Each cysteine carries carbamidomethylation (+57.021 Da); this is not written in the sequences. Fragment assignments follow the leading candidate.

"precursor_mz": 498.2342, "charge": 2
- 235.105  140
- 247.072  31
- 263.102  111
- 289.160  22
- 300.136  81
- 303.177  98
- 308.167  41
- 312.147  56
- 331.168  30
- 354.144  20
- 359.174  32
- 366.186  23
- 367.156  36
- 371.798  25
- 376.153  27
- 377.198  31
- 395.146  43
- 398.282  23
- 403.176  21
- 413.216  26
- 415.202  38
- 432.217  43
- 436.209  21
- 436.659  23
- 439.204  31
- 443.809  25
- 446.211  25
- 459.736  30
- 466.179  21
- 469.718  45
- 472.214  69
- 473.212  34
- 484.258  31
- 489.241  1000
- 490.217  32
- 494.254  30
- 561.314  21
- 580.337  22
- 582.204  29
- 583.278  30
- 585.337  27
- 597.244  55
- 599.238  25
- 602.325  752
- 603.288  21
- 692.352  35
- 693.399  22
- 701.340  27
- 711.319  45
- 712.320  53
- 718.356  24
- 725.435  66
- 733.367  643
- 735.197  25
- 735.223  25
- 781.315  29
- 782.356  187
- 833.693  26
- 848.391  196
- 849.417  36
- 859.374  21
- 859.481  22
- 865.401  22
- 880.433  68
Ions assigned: a2 at 235.105, b2 at 263.102, y6 at 733.367, y7 at 848.391
ID: FDRDGETR - 50%; alternatively something else - 50%

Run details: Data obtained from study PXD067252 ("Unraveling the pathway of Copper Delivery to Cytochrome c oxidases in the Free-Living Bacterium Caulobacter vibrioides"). The sample was obtained from Caulobacter vibrioides NA1000. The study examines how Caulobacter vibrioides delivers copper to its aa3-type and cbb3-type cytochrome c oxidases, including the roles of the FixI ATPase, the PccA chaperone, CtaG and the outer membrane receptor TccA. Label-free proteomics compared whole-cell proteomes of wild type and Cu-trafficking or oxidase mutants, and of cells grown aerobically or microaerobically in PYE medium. Recorded for this sample: strain: NA1000; material: whole cells. The protease used was trypsin. The experiment used timsTOF Pro as its mass spectrometer.